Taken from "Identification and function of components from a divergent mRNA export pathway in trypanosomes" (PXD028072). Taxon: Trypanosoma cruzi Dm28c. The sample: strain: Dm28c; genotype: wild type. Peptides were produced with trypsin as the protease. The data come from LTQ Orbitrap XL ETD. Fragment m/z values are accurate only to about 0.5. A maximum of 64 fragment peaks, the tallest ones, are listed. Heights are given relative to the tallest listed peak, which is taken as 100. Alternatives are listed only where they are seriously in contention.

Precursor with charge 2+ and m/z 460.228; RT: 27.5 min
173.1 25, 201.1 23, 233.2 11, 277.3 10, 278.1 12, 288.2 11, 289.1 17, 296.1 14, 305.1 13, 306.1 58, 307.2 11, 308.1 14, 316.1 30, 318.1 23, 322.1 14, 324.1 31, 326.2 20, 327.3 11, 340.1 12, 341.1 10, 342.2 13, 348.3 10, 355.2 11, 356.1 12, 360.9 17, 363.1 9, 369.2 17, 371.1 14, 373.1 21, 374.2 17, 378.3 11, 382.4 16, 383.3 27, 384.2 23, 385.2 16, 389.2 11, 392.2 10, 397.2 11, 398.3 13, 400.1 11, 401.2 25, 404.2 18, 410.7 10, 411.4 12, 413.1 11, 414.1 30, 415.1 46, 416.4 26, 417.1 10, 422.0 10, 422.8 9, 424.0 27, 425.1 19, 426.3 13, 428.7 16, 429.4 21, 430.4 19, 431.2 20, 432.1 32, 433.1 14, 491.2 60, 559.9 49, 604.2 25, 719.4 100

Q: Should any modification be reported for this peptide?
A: No, there is none to report.

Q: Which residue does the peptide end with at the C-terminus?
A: Arginine, i.e. R.

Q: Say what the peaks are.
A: {"y(2)": 289.1, "y(3)": 404.2, "y(4)": 491.2, "y(5)": 604.2, "y(6)": 719.4, "b(2)": 201.1, "b(3)": 316.1, "a(2)": 173.1, "a(3)": 288.2}

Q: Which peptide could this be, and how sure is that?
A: SLDISDNR
Estimated confidence: 99%

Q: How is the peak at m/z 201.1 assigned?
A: m/z: 201.1 | Ion: b(2) | Description: the first 2 residues (SL), charge 1+

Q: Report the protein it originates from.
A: Leucine-rich repeat protein (TCDM_06270, V5BCB6), residues 169 to 176.